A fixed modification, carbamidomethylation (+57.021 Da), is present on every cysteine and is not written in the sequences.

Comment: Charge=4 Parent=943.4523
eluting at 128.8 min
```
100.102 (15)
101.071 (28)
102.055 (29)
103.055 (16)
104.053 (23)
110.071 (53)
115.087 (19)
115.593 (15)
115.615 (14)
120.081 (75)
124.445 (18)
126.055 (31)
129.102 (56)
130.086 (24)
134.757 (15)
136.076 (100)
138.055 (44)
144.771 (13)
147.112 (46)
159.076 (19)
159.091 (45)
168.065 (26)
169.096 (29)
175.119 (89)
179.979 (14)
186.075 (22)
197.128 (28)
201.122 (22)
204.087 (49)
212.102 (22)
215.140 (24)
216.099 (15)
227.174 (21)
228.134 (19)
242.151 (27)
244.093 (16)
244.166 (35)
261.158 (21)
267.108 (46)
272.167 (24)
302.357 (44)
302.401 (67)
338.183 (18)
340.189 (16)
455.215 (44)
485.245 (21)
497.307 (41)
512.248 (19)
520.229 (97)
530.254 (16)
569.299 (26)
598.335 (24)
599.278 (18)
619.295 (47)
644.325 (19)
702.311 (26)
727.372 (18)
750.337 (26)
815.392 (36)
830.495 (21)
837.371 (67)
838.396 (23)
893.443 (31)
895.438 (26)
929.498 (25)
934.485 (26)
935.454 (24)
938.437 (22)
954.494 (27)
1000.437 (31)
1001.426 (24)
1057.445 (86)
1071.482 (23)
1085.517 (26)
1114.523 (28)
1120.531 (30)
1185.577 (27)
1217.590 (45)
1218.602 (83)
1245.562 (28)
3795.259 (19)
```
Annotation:
101.071 Q immonium
102.055 E immonium
104.053 M immonium
136.076 Y immonium
159.076 b2
159.091 W immonium
175.119 y1
512.248 b6-H2O
520.229 y4
530.254 b6
619.295 y5
750.337 y6
815.392 b8
837.371 y7
1000.437 y8
1001.426 y8 iso1
1057.445 y9
1120.531 b23-H2O 2+
Proposed sequence: GTNTGVWVGVSGSEASEALSRDPETLLGYSMVGCQR
ID confidence: very likely, 90%
Formula: C158H252N46O57S2 | Monoisotopic mass: 3769.7676 Da | Precursor mass error: +3.3 ppm | Explained intensity: 31% | Backbone bonds with an ion: 10 of 35 | Measured neutral mass: 3769.780 Da

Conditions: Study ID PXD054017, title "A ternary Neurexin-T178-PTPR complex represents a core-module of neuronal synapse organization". Species listed for the study: Mus musculus and Rattus norvegicus. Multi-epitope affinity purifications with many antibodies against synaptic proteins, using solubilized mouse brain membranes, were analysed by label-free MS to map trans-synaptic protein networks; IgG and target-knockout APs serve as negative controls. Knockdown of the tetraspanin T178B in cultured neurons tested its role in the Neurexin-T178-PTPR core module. Sample details: material: brain membrane fraction; treatment: none (input membranes); method: Q Exactive HF-X, HCD top25. Proteolysis was carried out with trypsin. Peptide fragmentation: HCD.